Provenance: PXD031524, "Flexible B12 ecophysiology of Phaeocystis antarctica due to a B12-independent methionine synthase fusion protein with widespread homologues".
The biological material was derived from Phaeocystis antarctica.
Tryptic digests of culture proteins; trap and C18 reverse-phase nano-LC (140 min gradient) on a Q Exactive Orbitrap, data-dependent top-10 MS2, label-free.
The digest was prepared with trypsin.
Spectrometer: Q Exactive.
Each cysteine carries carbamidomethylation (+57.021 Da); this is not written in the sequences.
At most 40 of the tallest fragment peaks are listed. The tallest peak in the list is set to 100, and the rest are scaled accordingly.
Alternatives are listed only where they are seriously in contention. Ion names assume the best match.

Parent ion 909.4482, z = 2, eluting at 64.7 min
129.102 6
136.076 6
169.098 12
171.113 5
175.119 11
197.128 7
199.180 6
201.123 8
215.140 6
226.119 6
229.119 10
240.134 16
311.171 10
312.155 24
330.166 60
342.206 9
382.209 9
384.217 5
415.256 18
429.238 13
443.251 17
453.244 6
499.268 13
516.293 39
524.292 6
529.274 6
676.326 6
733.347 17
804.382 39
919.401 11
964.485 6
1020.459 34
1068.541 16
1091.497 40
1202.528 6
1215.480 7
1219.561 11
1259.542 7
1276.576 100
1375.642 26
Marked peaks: {"y1": 175.119, "y4": 516.293, "y5": 676.326, "y6": 733.347, "y7": 804.382, "y8": 919.401, "y9": 1020.459, "y10": 1091.497, "y11": 1219.561, "y12": 1276.576, "y13": 1375.642, "b2": 215.140, "b3": 330.166, "b4": 443.251, "y4-NH3": 499.268, "y11-NH3": 1202.528, "y12-NH3": 1259.542, "b2-H2O": 197.128, "b3-H2O": 312.155, "a4": 415.256, "internal-DL-CO": 201.123, "internal-DL": 229.119, "internal-TDLV": 429.238}
Leading candidate: LTDLVGQATDAGCPPFR (99%)
Modifications: only the fixed ones
Matched intensity: 79%
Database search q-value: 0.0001
Protein: Calmodulin (PANT1444_LOCUS21147, A0A7S0I5E3)
Location: 620-636
Organism: Phaeocystis antarctica
Neutral mass: 1816.882 Da
Order not fixed by the main ion series: L1-T2, P14-F16